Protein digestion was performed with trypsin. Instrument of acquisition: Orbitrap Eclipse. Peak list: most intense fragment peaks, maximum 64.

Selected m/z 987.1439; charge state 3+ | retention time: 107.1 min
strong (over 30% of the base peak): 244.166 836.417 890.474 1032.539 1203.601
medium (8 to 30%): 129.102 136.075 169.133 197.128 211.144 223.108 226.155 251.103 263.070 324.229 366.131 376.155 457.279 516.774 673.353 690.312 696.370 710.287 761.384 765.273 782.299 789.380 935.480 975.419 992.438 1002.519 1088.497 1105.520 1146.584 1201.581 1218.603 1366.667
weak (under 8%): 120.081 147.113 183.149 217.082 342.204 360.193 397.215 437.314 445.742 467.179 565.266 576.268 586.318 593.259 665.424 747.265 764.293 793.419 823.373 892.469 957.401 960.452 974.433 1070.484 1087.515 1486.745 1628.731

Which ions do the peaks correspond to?
147.113 → y1+
244.166 → y2+
457.279 → y5+
586.318 → y6+
673.353 → y7+
836.417 → y8+
935.480 → y9+
1032.539 → y10+
516.774 → y10++
1146.584 → y11+
1203.601 → y12+
1366.667 → y13+
1628.731 → y15+
251.103 → b2+
366.131 → b3+
467.179 → b4+
782.299 → b7+
992.438 → b9+
1105.520 → b10+
1218.603 → b11+
129.102 → y1-H2O+
226.155 → y2-H2O+
764.293 → b7-H2O+
765.273 → b7-NH3+
974.433 → b9-H2O+
1087.515 → b10-H2O+
1088.497 → b10-NH3+
1201.581 → b11-NH3+
223.108 → a2+
169.133 → internal PV-CO
183.149 → internal PL-CO
197.128 → internal PV
211.144 → internal PL
217.082 → internal DT
263.070 → internal DM(+15.99)
324.229 → internal PLL
342.204 → internal ILD
360.193 → internal PVY
376.155 → internal LDM(+15.99)
437.314 → internal PLLI
576.268 → internal PVYSE
665.424 → internal PLLILD
136.075 → immonium Y

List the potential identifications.
* SYDTSNNPLLILDM(+15.99)YGNPVYSEGGVPK (high, 99%)